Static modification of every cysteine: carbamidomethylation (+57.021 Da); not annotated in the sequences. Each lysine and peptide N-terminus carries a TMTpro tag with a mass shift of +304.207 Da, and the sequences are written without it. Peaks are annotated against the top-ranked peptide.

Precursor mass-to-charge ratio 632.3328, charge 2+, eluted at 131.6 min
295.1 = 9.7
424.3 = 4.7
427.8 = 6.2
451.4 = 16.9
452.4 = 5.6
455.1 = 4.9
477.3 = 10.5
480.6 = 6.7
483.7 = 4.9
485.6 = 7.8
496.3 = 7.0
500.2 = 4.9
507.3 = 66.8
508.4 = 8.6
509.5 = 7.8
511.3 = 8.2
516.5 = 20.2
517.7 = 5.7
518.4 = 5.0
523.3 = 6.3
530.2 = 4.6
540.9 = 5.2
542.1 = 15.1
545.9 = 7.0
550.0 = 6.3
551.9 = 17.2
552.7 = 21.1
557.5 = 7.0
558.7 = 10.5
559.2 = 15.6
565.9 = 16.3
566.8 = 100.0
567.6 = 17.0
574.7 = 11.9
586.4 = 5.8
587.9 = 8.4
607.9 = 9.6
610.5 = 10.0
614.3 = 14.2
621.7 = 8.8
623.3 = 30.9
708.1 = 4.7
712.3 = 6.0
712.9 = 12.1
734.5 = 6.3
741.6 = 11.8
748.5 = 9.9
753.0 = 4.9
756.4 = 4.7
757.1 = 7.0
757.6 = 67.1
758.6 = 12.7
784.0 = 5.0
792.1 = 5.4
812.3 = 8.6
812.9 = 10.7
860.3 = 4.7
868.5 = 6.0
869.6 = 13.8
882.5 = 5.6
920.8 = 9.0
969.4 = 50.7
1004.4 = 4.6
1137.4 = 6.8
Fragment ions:
295.1: y2
424.3: a1
507.3: y4
508.4: y4 iso1
523.3: b2
610.5: b3
623.3: precursor-H2O²⁺
741.6: y6
757.6: b4
758.6: b4 iso1
812.3: y7
969.4: b6
Plausible peptides:
1. FASFPDYL, probable, 95%
Modifications: only the fixed ones
Formula: C56[13C]7H87N9[15N]2O16
Matched intensity: 34%
Cleavages seen: 5 of 7
Observed mass: 1262.651 Da
Residues the ladder does not order: P5-D6, Y7-L8

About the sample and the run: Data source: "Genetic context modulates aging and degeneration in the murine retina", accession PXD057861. The sample material stems from Mus musculus. Half retinas extracted in methanol:acetonitrile:water, protein pellets resolubilized, reduced, alkylated, trypsin digested, C18 cleaned, TMTpro 16-plex labelled with pooled carrier; nanoLC 180 min on Orbitrap Eclipse with FAIMS, SPS MS3 real-time search, positive mode. Recorded for this sample: material: retina; mixed conditions: nine mouse strains at 4, 12 and 18 months, both sexes, plus pooled carrier channel. Enzyme: trypsin. The instrument was Orbitrap Eclipse, and the fragmentation method was CID. Fragment m/z values are accurate only to about 0.5.